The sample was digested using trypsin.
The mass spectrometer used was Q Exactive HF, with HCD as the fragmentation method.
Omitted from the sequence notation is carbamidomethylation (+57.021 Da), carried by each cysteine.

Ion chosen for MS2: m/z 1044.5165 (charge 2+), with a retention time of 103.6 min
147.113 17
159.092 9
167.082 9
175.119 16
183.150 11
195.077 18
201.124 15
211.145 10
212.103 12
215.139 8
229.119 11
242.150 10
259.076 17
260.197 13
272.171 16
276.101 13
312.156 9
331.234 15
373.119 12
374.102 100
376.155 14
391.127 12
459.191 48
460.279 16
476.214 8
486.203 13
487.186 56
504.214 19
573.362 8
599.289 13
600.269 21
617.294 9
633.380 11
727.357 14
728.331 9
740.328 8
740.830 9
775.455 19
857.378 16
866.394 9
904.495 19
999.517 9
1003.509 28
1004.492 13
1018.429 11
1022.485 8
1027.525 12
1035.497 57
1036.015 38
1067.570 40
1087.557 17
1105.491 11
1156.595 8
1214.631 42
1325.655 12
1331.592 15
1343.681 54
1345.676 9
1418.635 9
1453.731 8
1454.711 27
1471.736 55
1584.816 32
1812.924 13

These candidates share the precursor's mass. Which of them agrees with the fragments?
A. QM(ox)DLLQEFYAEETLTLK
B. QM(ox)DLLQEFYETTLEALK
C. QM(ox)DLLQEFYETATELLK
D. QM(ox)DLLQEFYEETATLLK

B

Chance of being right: 99%
Peaks accounted for:
147.11: y1
201.12: internal DL-CO
212.10: b2-CH4SO
215.14: internal TL
229.12: internal DL
242.15: internal LQ
259.08: b2-NH3
260.20: y2
276.10: b2
331.23: y3
373.12: b3-H2O
374.10: b3-NH3
376.16: internal M(ox)DL
391.13: b3
460.28: y4
476.21: a4
486.20: b4-H2O
487.19: b4-NH3
504.21: b4
573.36: y5
599.29: b5-H2O
600.27: b5-NH3
617.29: b5
728.33: b6-NH3
775.46: y7
857.38: b7-NH3
904.50: y8
1035.50: p-H2O 2+
1036.02: p-NH3 2+
1067.57: y9
1214.63: y10
1325.66: y11-H2O
1343.68: y11
1453.73: y12-H2O
1454.71: y12-NH3
1471.74: y12
1584.82: y13
1812.92: y15